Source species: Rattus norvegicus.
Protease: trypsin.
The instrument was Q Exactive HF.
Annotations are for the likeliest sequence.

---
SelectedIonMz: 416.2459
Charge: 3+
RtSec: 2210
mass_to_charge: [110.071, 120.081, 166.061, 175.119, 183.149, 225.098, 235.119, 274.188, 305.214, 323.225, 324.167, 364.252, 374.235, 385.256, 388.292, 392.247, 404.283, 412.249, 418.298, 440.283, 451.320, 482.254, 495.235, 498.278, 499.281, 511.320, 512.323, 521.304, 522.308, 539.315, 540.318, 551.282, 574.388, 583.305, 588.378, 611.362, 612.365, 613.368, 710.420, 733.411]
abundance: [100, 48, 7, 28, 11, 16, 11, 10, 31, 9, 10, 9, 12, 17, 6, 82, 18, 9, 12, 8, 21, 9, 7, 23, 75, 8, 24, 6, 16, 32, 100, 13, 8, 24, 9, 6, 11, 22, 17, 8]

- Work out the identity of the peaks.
  110.07 = immonium H; 120.08 = immonium F; 175.12 = y1; 274.19 = y2; 305.21 = cleaved tag; 324.17 = internal SHV; 364.25 = a1; 392.25 = b1; 498.28 = y4; 511.32 = a2; 521.30 = b2-H2O; 539.32 = b2; 611.36 = y5

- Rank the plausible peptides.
  (tmtpro)-SFPISHVR 99%

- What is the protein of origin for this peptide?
  Gap junction alpha-1 protein (Gja1, P08050), residues 69 to 76.

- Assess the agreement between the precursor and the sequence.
  Error +0.3 ppm vs. calculated m/z 416.2458.

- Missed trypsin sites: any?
  None present.